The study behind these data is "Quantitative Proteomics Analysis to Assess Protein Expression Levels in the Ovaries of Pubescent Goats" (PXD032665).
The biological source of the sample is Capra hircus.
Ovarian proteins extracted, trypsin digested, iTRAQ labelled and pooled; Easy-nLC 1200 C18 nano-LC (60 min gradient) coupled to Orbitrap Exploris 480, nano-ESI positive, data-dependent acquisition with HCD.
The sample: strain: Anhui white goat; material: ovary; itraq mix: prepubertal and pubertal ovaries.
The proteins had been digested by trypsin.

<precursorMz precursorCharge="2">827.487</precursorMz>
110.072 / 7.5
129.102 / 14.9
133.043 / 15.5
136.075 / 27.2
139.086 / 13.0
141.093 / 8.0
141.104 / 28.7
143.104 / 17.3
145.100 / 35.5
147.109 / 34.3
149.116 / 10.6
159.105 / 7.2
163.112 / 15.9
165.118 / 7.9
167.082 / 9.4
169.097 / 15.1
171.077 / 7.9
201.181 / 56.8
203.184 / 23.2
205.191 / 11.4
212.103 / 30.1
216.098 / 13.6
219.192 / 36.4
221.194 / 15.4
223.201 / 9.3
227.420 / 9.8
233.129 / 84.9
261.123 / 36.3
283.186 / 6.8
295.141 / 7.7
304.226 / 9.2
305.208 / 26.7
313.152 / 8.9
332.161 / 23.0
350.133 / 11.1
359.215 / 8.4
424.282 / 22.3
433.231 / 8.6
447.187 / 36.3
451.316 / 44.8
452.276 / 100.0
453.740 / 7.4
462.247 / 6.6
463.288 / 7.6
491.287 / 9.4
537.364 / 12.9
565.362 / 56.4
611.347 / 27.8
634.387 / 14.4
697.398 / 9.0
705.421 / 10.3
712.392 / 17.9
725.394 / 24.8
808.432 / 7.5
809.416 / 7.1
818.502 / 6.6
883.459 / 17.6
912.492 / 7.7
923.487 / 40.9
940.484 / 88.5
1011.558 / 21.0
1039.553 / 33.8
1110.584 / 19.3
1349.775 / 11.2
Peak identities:
* 451.32 = y1
* 463.29 = a1
* 491.29 = b1
* 705.42 = b3
* 818.50 = b4
First choice: (itraq8)-WTLLQEQK(itraq8)
Match probability: 0.90
Elemental formula: C62[13C]14H124N18[15N]2O20; Matched intensity: 6%; Measured neutral mass: 1652.959 Da
Probable co-eluting peptide: (itraq8)-FLC(cam)TGGVAPYADPNTC(cam)K(itraq8) (3+, m/z 827.09): b2 565.36, y2 611.35, y3 712.39, b3 725.39, b5 883.46, y5 923.49, b6 940.48, b7 1039.55, b8 1110.58